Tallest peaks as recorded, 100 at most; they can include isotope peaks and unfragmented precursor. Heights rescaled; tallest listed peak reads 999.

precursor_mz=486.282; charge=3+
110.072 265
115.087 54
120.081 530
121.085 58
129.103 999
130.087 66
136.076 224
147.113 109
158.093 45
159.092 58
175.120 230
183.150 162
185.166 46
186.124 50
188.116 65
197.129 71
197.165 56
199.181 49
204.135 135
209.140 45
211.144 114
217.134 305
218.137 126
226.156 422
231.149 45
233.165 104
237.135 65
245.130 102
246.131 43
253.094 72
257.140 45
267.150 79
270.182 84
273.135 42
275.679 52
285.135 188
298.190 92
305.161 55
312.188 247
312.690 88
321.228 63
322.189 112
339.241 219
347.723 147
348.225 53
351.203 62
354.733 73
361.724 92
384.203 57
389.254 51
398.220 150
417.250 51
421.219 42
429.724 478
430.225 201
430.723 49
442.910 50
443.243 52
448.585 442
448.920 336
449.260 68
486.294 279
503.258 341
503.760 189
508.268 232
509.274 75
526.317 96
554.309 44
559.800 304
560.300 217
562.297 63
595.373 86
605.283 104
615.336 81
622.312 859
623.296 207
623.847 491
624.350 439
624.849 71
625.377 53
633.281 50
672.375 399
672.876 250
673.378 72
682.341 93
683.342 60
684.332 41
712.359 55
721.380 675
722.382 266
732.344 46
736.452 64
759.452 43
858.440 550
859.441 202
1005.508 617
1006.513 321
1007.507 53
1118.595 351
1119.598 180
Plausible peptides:
#1 LPKIFHVNWFR (99%)
Protein: Phosphoenolpyruvate carboxykinase, cytosolic [GTP] (PCK1, P35558); Residues: 508-518; Species: Homo sapiens
Peak identities: 110.072: immonium H; 120.081: immonium F; 121.085: immonium F isotope; 158.093: y1-NH3; 159.092: immonium W; 175.120: y1; 183.150: a2; 209.140: internal-HV-CO; 211.144: b2; 226.156: internal-PK; 237.135: internal-HV; 257.140: internal-FH-CO; 285.135: internal-FH; 305.161: y2-NH3; 321.228: b3-H2O; 322.189: y2; 339.241: b3; 384.203: internal-FHV; 389.254: internal-KIF; 398.220: internal-IFH; 429.724: y6++; 430.225: y6++ isotope; 430.723: y6++ 2nd isotope; 448.585: y10+++; 448.920: y10+++ isotope; 503.258: y7++; 503.760: y7++ isotope; 508.268: y3; 509.274: y3 isotope; 526.317: internal-KIFH; 559.800: y8++; 560.300: y8++ isotope; 605.283: y4-NH3; 615.336: y9-NH3++; 622.312: y4; 623.847: y9++; 624.350: y9++ isotope; 624.849: y9++ 2nd isotope; 672.375: y10++; 672.876: y10++ isotope; 673.378: y10++ 2nd isotope; 721.380: y5; 722.382: y5 isotope; 736.452: b6; 858.440: y6; 859.441: y6 isotope; 1005.508: y7; 1006.513: y7 isotope; 1118.595: y8; 1119.598: y8 isotope

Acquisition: The biological source of the sample is Homo sapiens. enzyme=trypsin. Fragmentation was carried out by HCD, with Q Exactive as the instrument.